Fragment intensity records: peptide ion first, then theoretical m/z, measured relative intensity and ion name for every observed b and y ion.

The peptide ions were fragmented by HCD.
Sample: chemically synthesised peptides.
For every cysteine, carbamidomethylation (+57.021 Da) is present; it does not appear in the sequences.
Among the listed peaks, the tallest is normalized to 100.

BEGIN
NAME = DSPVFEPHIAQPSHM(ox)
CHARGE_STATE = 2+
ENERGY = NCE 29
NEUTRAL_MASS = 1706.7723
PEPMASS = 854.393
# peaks
(166.0532,9%)[y1] (203.0663,4%)[b2] (300.1190,16%)[b3] (303.1122,28%)[y2] (390.1442,5%)[y3]
(399.1874,41%)[b4] (400.1920,3%)[y7^2] (455.2087,2%)[b8^2] (468.7214,6%)[y8^2] (487.1969,69%)[y4]
(517.2478,32%)[y9^2] (546.2559,24%)[b5] (581.7691,3%)[y10^2] (615.2555,5%)[y5] (655.3033,28%)[y11^2]
(675.2985,26%)[b6] (686.2927,27%)[y6] (704.8375,2%)[y12^2] (753.3639,70%)[y13^2] (771.8704,10%)[b14^2]
(796.8799,20%)[y14^2] (799.3767,15%)[y7] (909.4101,11%)[b8] (936.4356,10%)[y8] (1022.4942,13%)[b9]
(1033.4884,100%)[y9] (1093.5312,8%)[b10] (1162.5310,17%)[y10] (1221.5898,22%)[b11] (1309.5994,15%)[y11]
(1405.6747,3%)[b13]
END

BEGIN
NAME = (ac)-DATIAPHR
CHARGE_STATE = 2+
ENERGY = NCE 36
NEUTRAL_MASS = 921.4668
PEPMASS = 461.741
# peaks
(175.1190,35%)[y1] (229.0819,26%)[b2] (240.6375,3%)[y4^2] (297.1795,1%)[y5^2] (312.1779,6%)[y2]
(330.1296,23%)[b3] (347.7034,1%)[y6^2] (409.2306,75%)[y3] (480.2677,100%)[y4] (593.3518,60%)[y5]
(694.3995,22%)[y6] (765.4366,5%)[y7]
END

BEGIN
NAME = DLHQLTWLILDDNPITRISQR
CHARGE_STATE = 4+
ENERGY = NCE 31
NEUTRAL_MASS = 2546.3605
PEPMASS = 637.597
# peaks
(175.1190,5%)[y1] (229.1183,2%)[b2] (366.1772,4%)[b3] (390.2096,2%)[y3] (447.7271,4%)[b7^2]
(476.5916,1%)[y12^3] (485.7932,8%)[y8^2] (494.2358,7%)[b4] (503.2936,2%)[y4] (504.2691,4%)[b8^2]
(542.8147,43%)[y9^2] (600.3282,29%)[y10^2] (607.3198,8%)[b5] (657.8417,60%)[y11^2] (708.3675,12%)[b6]
(714.3837,100%)[y12^2] (770.9257,56%)[y13^2] (827.4678,11%)[y14^2] (894.4468,12%)[b7] (920.5074,2%)[y15^2]
(1007.5309,14%)[b8] (1091.6025,1%)[y18^2] (1120.6150,3%)[b9]
END

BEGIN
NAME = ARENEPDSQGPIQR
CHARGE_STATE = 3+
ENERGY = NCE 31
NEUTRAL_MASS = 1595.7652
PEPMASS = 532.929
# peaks
(175.1190,9%)[y1] (228.1455,3%)[b2] (257.1608,17%)[y4^2] (285.6715,9%)[y5^2] (300.6404,4%)[b5^2]
(303.1775,13%)[y2] (349.1668,3%)[b6^2] (349.7008,2%)[y6^2] (357.1881,2%)[b3] (393.2169,1%)[y7^2]
(406.6803,4%)[b7^2] (416.2616,9%)[y3] (450.1963,10%)[b8^2] (471.2310,13%)[b4] (499.2567,9%)[y9^2]
(513.3143,42%)[y4] (514.2256,1%)[b9^2] (542.7363,7%)[b10^2] (570.3358,100%)[y5] (600.2736,76%)[b5]
(697.3264,1%)[b6] (698.3944,13%)[y6] (785.4265,13%)[y7] (812.3533,25%)[b7] (899.3854,8%)[b8]
(900.4534,5%)[y8] (997.5061,2%)[y9] (1027.4440,4%)[b9] (1084.4653,3%)[b10]
END

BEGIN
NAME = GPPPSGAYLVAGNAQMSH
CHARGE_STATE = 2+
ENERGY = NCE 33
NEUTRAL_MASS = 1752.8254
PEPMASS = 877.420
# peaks
(155.0815,100%)[b2] (156.0768,77%)[y1] (243.1088,34%)[y2] (252.1343,24%)[b3] (349.1870,7%)[b4]
(374.1493,19%)[y3] (436.2191,7%)[b5] (493.2405,6%)[b6] (502.2079,10%)[y4] (564.2776,5%)[b7]
(573.2449,19%)[y5] (687.2879,8%)[y6] (744.3093,15%)[y7] (800.3828,23%)[y16^2] (815.3464,34%)[y8]
(840.4250,5%)[b9] (914.4149,16%)[y9] (939.4935,6%)[b10] (1027.4989,14%)[y10] (1190.5623,9%)[y11]
(1318.6208,7%)[y13] (1502.7057,21%)[y15] (1599.7584,35%)[y16]
END

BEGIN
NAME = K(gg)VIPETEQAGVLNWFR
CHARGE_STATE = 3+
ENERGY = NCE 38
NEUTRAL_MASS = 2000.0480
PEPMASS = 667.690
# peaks
(175.1190,42%)[y1] (322.1874,11%)[y2] (342.2136,16%)[b2] (455.2976,72%)[b3] (508.2667,21%)[y3]
(622.3096,49%)[y4] (681.3930,16%)[b5] (735.3937,74%)[y5] (782.4407,16%)[b6] (834.4621,16%)[y6]
(891.4835,100%)[y7] (911.4833,16%)[b7] (962.5207,50%)[y8] (1090.5792,23%)[y9]
END

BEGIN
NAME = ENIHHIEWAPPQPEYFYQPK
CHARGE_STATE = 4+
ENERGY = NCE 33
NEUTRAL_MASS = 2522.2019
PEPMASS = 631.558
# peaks
(147.1128,8%)[y1] (244.0928,6%)[b2] (244.1656,31%)[y2] (372.2242,7%)[y3] (423.2133,2%)[y6^2]
(437.2143,3%)[b7^2] (494.2358,3%)[b4] (517.2564,2%)[b13^3] (530.2540,30%)[b8^2] (535.2875,14%)[y4]
(536.2609,19%)[y8^2] (565.7725,100%)[b9^2] (614.2989,34%)[b10^2] (631.2947,12%)[b5] (682.3559,18%)[y5]
(726.8546,2%)[b12^2] (744.3787,12%)[b6] (845.4192,35%)[y6] (873.4213,18%)[b7] (974.4618,13%)[y7]
(1059.5006,9%)[b8] (1071.5145,43%)[y8] (1130.5377,31%)[b9]
END

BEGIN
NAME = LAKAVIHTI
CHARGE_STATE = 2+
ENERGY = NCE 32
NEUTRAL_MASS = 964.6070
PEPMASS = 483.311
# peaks
(132.1019,13%)[y1] (185.1284,44%)[b2] (233.1496,69%)[y2] (313.2234,12%)[b3] (327.2027,3%)[y6^2]
(367.2396,47%)[b7^2] (370.2085,84%)[y3] (384.2605,35%)[b4] (391.2502,66%)[y7^2] (417.7634,59%)[b8^2]
(426.7687,67%)[y8^2] (582.3610,30%)[y5] (596.4130,41%)[b6] (653.3981,100%)[y6] (733.4719,25%)[b7]
(781.4930,49%)[y7] (834.5196,14%)[b8] (852.5302,25%)[y8]
END

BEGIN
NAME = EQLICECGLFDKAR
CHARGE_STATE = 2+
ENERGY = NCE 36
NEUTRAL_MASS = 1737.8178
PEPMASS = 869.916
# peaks
(175.1190,20%)[y1] (246.1561,11%)[y2] (258.1085,97%)[b2] (371.1925,39%)[b3] (374.2510,75%)[y3]
(483.7449,4%)[y8^2] (484.2766,2%)[b4] (489.2780,12%)[y4] (628.2816,10%)[y10^2] (636.3464,17%)[y5]
(684.8235,3%)[y11^2] (749.4304,7%)[y6] (806.4519,31%)[y7] (966.4825,47%)[y8] (1095.5251,37%)[y9]
(1255.5558,100%)[y10] (1368.6399,31%)[y11] (1481.7239,13%)[y12]
END

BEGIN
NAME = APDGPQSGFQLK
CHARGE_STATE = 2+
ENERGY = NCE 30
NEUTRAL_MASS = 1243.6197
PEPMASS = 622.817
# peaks
(147.1128,17%)[y1] (169.0972,13%)[b2] (260.1969,15%)[y2] (284.1241,16%)[b3] (341.1456,11%)[b4]
(388.2554,6%)[y3] (452.7480,14%)[y8^2] (481.2587,5%)[y9^2] (535.3239,4%)[y4] (538.7722,2%)[y10^2]
(566.2569,5%)[b6] (587.2986,100%)[y11^2] (592.3453,15%)[y5] (653.2889,2%)[b7] (679.3774,24%)[y6]
(710.3104,4%)[b8] (807.4359,5%)[y7] (857.3788,5%)[b9] (904.4887,25%)[y8] (961.5101,38%)[y9]
(985.4374,11%)[b10] (1076.5371,39%)[y10] (1098.5215,4%)[b11] (1173.5898,2%)[y11]
END

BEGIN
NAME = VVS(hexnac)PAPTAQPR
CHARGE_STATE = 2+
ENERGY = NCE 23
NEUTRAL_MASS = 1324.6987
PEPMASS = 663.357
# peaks
(199.1441,30%)[b2] (272.1717,4%)[y2] (335.1876,3%)[y6^2] (370.7061,1%)[y7^2] (419.2325,31%)[y8^2]
(564.2882,100%)[y9^2] (669.3679,9%)[y6] (740.4050,2%)[y7] (837.4577,21%)[y8] (1127.5691,33%)[y9]
END

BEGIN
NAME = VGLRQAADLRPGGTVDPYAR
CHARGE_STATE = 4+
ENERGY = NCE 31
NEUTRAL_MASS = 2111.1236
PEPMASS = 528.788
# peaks
(157.0972,3%)[b2] (175.1190,5%)[y1] (246.1561,6%)[y2] (253.6397,32%)[y4^2] (311.1532,7%)[y5^2]
(313.1927,2%)[b6^2] (406.2247,2%)[b8^2] (409.2194,14%)[y3] (506.2722,100%)[y4] (540.8173,8%)[b10^2]
(554.3409,2%)[b5] (614.9905,3%)[y17^3] (621.2991,17%)[y5] (625.3780,3%)[b6] (646.3651,10%)[b13^2]
(651.3517,24%)[y12^2] (652.6852,7%)[y18^3] (671.6923,60%)[y19^3] (696.4152,2%)[b7] (696.8890,64%)[b14^2]
(708.8651,14%)[y13^2] (720.3675,1%)[y6] (744.3837,5%)[y14^2] (746.4232,17%)[b15^2] (779.9023,2%)[y15^2]
(803.9366,28%)[b16^2] (811.4421,14%)[b8] (1032.5109,2%)[y10]
END